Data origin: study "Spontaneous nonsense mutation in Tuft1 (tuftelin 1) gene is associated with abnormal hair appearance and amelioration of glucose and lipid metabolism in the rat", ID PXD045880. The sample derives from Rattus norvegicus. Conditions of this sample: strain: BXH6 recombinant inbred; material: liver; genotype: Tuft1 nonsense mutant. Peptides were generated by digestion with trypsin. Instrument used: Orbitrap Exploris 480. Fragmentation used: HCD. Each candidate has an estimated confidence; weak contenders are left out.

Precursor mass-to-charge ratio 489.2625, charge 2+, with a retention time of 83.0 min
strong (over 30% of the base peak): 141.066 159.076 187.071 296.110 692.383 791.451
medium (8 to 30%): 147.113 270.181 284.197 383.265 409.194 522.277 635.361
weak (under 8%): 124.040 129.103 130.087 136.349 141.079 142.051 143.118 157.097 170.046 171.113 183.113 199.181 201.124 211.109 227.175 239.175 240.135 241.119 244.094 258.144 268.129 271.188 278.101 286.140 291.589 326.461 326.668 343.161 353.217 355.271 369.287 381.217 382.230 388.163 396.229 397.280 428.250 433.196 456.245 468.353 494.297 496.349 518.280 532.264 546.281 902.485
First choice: GEVGLLIC[Methylthio]K (prob. 99%)
Calculated monoisotopic mass: 976.5086 Da | Order not shown by the fragments: G1-E2
Interpreted peaks: y1-H2O (129.10); y1-NH3 (130.09); internal GL-CO (143.12); y1 (147.11); internal VG (157.10); a2 (159.08); internal GL (171.11); b2 (187.07); internal LL-CO (199.18); internal LL (227.18); a3 (258.14); b3-H2O (268.13); internal VGL (270.18); y2-H2O (278.10); internal GLL (284.20); b3 (286.14); y2 (296.11); b4 (343.16); internal VGLL (383.27); y7++ (396.23); internal GLLI (397.28); y3 (409.19); a5 (428.25); b5 (456.25); y4 (522.28); y5 (635.36); y6 (692.38); y7 (791.45); y8-H2O (902.49)